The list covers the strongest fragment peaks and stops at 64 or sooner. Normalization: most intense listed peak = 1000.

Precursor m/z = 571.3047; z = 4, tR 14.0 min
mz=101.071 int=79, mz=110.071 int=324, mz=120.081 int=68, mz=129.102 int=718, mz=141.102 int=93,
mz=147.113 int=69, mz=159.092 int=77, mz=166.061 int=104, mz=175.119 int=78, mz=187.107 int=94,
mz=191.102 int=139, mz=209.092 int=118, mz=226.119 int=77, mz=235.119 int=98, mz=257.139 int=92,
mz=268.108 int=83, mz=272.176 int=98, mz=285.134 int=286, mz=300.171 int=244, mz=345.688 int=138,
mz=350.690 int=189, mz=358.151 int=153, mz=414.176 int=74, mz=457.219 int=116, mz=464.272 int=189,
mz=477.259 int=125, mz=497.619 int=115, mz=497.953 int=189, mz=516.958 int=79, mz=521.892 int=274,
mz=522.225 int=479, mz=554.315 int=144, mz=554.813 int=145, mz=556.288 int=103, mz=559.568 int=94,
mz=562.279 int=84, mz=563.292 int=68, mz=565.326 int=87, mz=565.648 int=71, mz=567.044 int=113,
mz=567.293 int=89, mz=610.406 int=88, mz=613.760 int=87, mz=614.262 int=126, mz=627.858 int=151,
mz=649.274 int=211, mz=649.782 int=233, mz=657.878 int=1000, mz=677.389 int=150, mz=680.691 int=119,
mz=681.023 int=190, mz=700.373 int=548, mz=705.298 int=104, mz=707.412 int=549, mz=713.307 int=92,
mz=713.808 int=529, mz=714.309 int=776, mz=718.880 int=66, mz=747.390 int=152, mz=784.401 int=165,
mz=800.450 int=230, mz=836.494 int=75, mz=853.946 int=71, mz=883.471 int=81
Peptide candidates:
* NKPHVNVGTIGHVDHGKTSLTA 90%
Calculated monoisotopic mass: 2281.1927 Da
Precursor error: -1.3 ppm
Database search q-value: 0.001
Protein: Elongation factor Tu (tuf, B2UQY9)
Protein positions: 9-30
Taxon: Akkermansia muciniphila
Precursor neutral mass: 2281.190 Da
Order taken from the database: N1-K2, P3-H4, T9-H15, G16-L20, T21-A22
Interpreted peaks:
110.07: immonium H
191.10: y(2)
226.12: b(2)-17
345.69: b(6)^2
477.26: b(4)
567.04: precursor-17^4
567.29: precursor-17^4 13C
677.39: y(7)
680.69: y(20)^3
681.02: y(20)^3 13C
718.88: y(14)^2
747.39: y(15)^2
853.95: y(17)^2

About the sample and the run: In terms of species, the sample is from Akkermansia muciniphila ATCC BAA-835. Recorded for this sample: strain: MucT (ATCC BAA-835); material: cells; medium: basal medium; treatment: vehicle control; time: 12 h. The digest was prepared with trypsin. The mass spectrometer used was Orbitrap Exploris 480, with HCD as the fragmentation method.